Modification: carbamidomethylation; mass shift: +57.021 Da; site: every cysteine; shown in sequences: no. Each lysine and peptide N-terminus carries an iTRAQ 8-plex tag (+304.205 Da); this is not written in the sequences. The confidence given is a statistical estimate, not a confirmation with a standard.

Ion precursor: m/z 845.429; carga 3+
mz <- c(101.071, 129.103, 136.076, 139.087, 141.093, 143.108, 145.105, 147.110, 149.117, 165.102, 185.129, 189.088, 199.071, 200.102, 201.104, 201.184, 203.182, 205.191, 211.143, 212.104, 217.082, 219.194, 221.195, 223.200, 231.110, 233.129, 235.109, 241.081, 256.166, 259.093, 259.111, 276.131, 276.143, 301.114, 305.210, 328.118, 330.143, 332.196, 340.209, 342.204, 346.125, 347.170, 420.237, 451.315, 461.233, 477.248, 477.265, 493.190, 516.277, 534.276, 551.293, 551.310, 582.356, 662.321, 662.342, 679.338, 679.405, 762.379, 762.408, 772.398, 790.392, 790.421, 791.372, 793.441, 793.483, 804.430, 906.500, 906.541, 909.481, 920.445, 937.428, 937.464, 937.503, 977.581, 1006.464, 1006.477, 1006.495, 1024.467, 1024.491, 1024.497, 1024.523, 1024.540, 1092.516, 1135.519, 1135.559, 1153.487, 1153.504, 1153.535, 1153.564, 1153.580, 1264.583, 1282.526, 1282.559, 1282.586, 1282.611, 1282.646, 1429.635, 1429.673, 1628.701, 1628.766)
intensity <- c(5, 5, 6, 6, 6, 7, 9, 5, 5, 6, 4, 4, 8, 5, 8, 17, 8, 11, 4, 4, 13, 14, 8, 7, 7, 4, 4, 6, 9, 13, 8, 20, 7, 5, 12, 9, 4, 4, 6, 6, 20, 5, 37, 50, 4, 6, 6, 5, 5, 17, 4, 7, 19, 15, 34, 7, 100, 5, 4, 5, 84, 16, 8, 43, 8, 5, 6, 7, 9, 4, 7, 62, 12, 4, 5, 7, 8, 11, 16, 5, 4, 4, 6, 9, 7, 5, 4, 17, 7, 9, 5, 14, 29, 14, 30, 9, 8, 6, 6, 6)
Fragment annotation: 451.32 = y1 | 582.36 = y2 | 679.41 = y3 | 340.21 = y3(2+) | 793.44 = y4 | 906.54 = y5 | 977.58 = y6 | 420.24 = b1 | 477.27 = b2 | 534.28 = b3 | 662.34 = b4 | 790.39 = b5 | 937.46 = b6 | 1024.50 = b7 | 1153.54 = b8 | 1282.59 = b9 | 1429.64 = b10 | 1628.77 = b12 | 790.42 = y11-H2O(2+) | 516.28 = b3-H2O | 772.40 = b5-H2O | 920.45 = b6-NH3 | 1006.50 = b7-H2O | 1135.52 = b8-H2O | 1264.58 = b9-H2O | 185.13 = int AL | 189.09 = int SE-CO | 199.07 = int SE-H2O | 200.10 = int QA | 212.10 = int NP | 217.08 = int SE | 235.11 = int FS | 241.08 = int EE-H2O | 259.09 = int EE | 276.13 = int QF | 346.13 = int SEE | 347.17 = int FQA | 493.19 = int FSEE | 101.07 = imm(Q) | 305.21 = intact tag
Plausible peptides:
- DGGQQFSEEFQALNPMK	0.99
Mods: only the fixed ones
Protein: maleylacetoacetate isomerase (GSTZ1, A0ABI7ZNH4)
Species: Felis catus
Measured neutral mass: 2533.265 Da
Order not fixed by the main ion series: none

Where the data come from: The sample was obtained from Felis catus. Conditions of this sample: time: 7 days post-infection. The protein sample was treated with trypsin for digestion. Source instrument: TripleTOF 5600.